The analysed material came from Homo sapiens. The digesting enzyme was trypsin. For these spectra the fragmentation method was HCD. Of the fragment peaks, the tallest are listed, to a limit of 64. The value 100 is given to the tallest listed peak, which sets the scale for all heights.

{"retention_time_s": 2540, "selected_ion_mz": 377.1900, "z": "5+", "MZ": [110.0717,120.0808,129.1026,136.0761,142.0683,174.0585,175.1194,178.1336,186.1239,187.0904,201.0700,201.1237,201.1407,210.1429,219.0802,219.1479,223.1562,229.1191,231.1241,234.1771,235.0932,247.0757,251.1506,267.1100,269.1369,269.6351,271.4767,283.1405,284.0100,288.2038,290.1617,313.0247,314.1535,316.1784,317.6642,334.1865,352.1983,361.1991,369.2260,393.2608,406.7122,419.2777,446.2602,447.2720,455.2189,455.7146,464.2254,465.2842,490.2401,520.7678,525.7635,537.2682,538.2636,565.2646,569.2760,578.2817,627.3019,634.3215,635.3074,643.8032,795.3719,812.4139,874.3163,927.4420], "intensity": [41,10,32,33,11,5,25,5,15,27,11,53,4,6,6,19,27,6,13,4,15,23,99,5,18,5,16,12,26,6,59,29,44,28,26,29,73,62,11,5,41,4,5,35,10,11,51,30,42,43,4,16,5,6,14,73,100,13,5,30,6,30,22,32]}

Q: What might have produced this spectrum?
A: HLTIMMDIDGKHEWR (prob. 0.99)

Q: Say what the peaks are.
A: imm(H) = 110.0717; y1+ = 175.1194; GK internal = 186.1239; DI-CO internal = 201.1237; MD-CO internal = 219.0802; a2+ = 223.1562; DI internal = 229.1191; MD internal = 247.0757; b2+ = 251.1506; HE internal = 267.1100; y6+++ = 271.4767; y4++ = 314.1535; b3-H2O+ = 334.1865; b3+ = 352.1983; y2+ = 361.1991; y6++ = 406.7122; b4-H2O+ = 447.2720; y7-H2O++ = 455.2189; y7-NH3++ = 455.7146; y7++ = 464.2254; b4+ = 465.2842; y3+ = 490.2401; y8++ = 520.7678; y9-H2O++ = 569.2760; y9++ = 578.2817; y4+ = 627.3019; y10++ = 643.8032; y6+ = 812.4139; y7+ = 927.4420

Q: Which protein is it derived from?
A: VIP36-like protein (LMAN2L, Q9H0V9), residues 221 to 235.

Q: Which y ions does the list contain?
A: y1, y2, y3, y4, y6, y7, y8, y9 and y10.

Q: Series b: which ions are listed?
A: b2, b3 and b4.

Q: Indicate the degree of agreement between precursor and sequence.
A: With a calculated m/z of 377.1878, the error comes to +5.9 ppm.